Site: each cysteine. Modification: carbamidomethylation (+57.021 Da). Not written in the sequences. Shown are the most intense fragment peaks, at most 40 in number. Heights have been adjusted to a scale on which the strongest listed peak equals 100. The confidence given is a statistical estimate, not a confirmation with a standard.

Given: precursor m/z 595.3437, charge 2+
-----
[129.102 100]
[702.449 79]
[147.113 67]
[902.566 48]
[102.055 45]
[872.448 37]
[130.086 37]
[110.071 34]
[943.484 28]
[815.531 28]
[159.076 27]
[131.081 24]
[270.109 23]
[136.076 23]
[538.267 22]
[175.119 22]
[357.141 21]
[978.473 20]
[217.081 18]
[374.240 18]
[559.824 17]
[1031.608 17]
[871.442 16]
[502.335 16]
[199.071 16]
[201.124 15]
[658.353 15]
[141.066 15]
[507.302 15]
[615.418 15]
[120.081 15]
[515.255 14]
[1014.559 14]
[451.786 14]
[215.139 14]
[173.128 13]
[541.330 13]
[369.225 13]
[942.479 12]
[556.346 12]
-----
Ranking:
#1 ASESISLKNLK (confident)
Elemental formula: C51H92N14O18
Mass error: +1.2 ppm
Matched intensity: 68%
Bonds covered: 9 of 10
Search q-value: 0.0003
Protein: LIM domain only protein 7 (LMO7, Q8WWI1)
Organism: Homo sapiens
Stretches of unproven order: N9-L10
Peak assignments: 129.102 [y1-H2O], 702.449 [y6], 147.113 [y1], 902.566 [y8], 102.055 [imm(E)], 130.086 [y1-NH3], 815.531 [y7], 159.076 [b2], 131.081 [a2], 270.109 [b3-H2O], 357.141 [b4-H2O], 217.081 [internal-SE], 374.240 [y3], 559.824 [y10++], 1031.608 [y9], 502.335 [y4], 199.071 [internal-SE-H2O], 201.124 [internal-SI], 141.066 [b2-H2O], 507.302 [y9-H2O++], 615.418 [y5], 451.786 [y8++], 173.128 [internal-SI-CO]

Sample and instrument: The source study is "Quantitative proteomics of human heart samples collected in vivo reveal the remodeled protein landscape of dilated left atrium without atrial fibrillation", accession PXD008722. The sample analysed here came from Homo sapiens. Conditions of this sample: material: right atrium biopsy; clinical group: mitral valve regurgitation; fraction: 11. Cleavage enzyme: trypsin. Peptides were fragmented with HCD and the spectra were recorded on Q Exactive.